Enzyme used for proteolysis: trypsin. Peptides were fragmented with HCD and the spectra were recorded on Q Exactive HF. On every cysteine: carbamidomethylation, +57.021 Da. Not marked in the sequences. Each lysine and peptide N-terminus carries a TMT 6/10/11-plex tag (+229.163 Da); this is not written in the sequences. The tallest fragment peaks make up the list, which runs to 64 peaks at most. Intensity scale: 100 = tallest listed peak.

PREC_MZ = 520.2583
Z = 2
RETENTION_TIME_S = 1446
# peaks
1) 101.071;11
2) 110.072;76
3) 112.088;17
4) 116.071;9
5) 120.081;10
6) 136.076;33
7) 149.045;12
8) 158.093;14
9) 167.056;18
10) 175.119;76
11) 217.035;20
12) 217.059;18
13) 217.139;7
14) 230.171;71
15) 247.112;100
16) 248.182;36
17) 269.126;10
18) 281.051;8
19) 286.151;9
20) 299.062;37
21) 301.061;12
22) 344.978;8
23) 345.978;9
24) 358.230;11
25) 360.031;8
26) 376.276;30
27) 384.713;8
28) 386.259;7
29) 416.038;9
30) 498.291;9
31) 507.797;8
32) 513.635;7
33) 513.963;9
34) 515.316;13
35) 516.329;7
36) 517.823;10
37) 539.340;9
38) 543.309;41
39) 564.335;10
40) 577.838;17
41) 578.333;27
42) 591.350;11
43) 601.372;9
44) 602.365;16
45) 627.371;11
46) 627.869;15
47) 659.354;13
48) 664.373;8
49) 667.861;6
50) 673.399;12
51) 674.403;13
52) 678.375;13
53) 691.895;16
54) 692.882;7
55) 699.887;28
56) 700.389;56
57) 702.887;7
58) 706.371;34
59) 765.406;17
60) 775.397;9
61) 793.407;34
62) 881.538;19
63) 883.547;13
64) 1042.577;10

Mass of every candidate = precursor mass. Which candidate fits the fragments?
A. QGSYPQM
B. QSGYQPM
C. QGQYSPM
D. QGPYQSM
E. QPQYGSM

The answer is C.

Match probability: 0.90
Annotation: 101.07 [imm Q]; 136.08 [imm Y]; 230.17 [intact tag]; 247.11 [y2]; 358.23 [b1]; 515.32 [a3]; 543.31 [b3]; 678.38 [a4]; 706.37 [b4]; 765.41 [a5]; 775.40 [b5-H2O]; 793.41 [b5]